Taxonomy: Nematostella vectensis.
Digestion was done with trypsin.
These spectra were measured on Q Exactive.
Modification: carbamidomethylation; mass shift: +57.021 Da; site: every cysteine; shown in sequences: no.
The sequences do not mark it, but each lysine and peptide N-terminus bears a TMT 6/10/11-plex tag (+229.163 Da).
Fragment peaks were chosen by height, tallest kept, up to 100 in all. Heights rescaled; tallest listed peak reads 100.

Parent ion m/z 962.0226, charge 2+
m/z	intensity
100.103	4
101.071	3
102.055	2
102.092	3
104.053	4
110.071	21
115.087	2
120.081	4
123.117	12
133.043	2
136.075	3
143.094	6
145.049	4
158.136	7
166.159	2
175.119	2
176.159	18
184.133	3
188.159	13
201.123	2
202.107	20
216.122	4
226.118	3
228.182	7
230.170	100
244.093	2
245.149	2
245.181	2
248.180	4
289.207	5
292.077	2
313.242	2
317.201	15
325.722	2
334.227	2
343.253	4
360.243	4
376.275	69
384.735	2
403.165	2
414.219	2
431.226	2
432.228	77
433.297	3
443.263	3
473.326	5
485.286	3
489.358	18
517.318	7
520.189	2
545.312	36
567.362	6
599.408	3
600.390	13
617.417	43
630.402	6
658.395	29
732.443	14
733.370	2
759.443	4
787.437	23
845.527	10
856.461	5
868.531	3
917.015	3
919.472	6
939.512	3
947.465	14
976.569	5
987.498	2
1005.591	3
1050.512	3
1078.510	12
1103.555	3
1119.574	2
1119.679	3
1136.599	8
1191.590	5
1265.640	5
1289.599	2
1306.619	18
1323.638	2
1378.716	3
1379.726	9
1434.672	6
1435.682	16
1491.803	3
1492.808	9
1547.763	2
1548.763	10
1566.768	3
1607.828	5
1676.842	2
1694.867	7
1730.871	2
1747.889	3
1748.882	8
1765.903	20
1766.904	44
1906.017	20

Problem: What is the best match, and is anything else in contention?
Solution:
  SDLLECMLDQIK, high

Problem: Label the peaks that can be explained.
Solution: {"Q immonium": 101.071, "E immonium": 102.055, "M immonium": 104.053, "C(cam) immonium": 133.043, "cleaved tag": 230.170, "internal-DQ": 244.093, "a1": 289.207, "internal-CM": 292.077, "b1": 317.201, "y1": 376.275, "internal-LEC": 403.165, "b2-H2O": 414.219, "b2": 432.228, "y2": 489.358, "a3": 517.318, "internal-CMLD": 520.189, "b3": 545.312, "y3-H2O": 599.408, "y3-NH3": 600.390, "y3": 617.417, "a4": 630.402, "b4": 658.395, "y4": 732.443, "a5": 759.443, "b5": 787.437, "y5": 845.527, "a6": 919.472, "b6": 947.465, "y6": 976.569, "a7": 1050.512, "b7": 1078.510, "y7-NH3": 1119.574, "y7": 1136.599, "b8": 1191.590, "y8": 1265.640, "b9": 1306.619, "y9": 1378.716, "b10": 1434.672, "y10": 1491.803, "b11": 1547.763}

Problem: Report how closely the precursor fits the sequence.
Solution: The theoretical m/z is 962.0202, which gives an error of +2.5 ppm.